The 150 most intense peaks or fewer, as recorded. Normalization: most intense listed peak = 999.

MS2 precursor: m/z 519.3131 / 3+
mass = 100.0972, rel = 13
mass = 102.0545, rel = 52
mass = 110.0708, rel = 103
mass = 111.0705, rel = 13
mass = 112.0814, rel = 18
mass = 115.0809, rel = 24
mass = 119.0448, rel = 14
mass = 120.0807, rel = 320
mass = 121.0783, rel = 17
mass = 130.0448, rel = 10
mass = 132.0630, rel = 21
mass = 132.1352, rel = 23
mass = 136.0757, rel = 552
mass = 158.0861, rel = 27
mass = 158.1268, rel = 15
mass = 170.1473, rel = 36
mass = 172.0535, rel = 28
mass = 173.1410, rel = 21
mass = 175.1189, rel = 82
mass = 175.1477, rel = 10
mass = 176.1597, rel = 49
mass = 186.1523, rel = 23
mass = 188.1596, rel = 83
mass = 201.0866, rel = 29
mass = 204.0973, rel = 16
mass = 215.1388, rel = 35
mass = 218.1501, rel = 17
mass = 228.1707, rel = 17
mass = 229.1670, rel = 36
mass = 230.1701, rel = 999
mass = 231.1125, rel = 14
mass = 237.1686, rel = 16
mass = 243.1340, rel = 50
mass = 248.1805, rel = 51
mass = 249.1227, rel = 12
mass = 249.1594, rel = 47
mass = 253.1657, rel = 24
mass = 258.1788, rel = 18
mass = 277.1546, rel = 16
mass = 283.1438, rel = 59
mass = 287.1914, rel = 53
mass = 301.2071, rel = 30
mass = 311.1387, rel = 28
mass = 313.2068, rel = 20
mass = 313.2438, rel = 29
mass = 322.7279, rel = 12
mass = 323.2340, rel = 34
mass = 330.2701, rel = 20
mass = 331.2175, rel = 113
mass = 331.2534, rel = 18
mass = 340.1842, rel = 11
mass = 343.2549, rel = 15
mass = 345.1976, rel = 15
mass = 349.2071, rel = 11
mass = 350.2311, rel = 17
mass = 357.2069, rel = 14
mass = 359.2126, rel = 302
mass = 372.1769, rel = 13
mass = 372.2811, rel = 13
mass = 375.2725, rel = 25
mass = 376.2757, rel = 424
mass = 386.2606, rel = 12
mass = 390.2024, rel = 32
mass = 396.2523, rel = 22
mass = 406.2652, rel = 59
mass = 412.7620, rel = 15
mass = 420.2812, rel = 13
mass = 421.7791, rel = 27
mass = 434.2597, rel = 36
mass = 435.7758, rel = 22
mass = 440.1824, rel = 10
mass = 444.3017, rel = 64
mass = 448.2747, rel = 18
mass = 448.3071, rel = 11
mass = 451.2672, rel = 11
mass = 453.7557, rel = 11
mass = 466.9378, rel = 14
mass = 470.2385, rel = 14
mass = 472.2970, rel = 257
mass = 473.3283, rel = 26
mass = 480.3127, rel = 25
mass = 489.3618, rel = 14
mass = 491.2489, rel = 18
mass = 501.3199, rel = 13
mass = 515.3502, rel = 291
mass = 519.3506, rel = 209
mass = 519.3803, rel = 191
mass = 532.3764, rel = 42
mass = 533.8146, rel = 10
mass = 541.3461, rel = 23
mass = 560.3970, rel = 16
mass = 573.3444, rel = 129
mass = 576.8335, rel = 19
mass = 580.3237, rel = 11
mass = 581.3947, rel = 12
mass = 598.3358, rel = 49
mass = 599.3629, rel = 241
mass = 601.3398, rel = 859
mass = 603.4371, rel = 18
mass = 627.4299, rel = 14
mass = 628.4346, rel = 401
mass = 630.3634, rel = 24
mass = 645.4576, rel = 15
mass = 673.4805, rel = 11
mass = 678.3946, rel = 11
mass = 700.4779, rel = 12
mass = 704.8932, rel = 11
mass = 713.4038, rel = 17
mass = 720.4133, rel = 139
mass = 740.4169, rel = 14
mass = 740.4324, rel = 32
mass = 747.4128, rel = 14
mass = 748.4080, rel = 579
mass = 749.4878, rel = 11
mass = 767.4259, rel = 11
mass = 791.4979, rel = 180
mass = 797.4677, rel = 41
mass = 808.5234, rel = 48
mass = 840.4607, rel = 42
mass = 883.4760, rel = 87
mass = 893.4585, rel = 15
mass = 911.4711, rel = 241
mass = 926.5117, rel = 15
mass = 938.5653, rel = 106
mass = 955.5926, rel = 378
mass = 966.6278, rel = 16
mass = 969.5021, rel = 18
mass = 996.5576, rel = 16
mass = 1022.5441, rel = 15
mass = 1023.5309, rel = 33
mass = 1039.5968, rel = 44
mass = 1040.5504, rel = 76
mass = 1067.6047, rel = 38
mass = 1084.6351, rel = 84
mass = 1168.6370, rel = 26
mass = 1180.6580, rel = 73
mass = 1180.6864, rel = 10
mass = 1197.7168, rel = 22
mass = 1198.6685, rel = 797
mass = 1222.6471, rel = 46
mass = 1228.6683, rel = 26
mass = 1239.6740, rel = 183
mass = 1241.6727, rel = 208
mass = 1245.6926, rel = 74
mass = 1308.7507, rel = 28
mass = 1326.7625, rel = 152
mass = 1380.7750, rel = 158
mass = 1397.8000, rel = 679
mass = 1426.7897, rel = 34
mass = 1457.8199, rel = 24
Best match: (+229.16)-ELEFYLRK(+229.16) - near certain
Modified residues: a TMT 6/10/11-plex tag on the N-terminus and a TMT 6/10/11-plex tag on K8
Formula: C68[13C]8H120N14[15N]2O18
Theoretical neutral mass: 1554.9176 Da
Error: -0.1 ppm
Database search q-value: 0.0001
Source protein: Small ribosomal subunit protein eS8 (RPS8, P62241)
Location: 194-201
Protein's organism: Homo sapiens
Precursor neutral mass: 1554.917 Da
Order not fixed by the main ion series: none
Assigned peaks:
* 102.0545 = E immonium
* 120.0807 = F immonium
* 136.0757 = Y immonium
* 215.1388 = int. LE-CO
* 230.1701 = cleaved tag
* 243.1340 = int. LE
* 249.1594 = int. YL-CO
* 258.1788 = y2-NH3++
* 277.1546 = int. YL
* 283.1438 = int. FY-CO
* 311.1387 = int. FY
* 323.2340 = y3++
* 331.2175 = a1
* 359.2126 = b1
* 376.2757 = y1
* 390.2024 = int. LEF
* 396.2523 = y4-NH3++
* 440.1824 = int. EFY
* 444.3017 = a2
* 472.2970 = b2
* 515.3502 = y2-NH3
* 532.3764 = y2
* 533.8146 = y6-H2O++
* 573.3444 = a3
* 580.3237 = int. FYLR
* 599.3629 = y7++
* 601.3398 = b3
* 628.4346 = y3-NH3
* 645.4576 = y3
* 720.4133 = a4
* 748.4080 = b4
* 791.4979 = y4-NH3
* 808.5234 = y4
* 883.4760 = a5
* 893.4585 = b5-H2O
* 911.4711 = b5
* 938.5653 = y5-NH3
* 955.5926 = y5
* 1067.6047 = y6-NH3
* 1084.6351 = y6
* 1180.6580 = b7
* 1180.6864 = y7-NH3
* 1197.7168 = y7

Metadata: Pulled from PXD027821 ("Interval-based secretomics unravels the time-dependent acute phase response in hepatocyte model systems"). The sample was obtained from Homo sapiens. Sample conditions: material: secretome (cell culture supernatant). Digestion was done with trypsin. Instrument of acquisition: Q Exactive.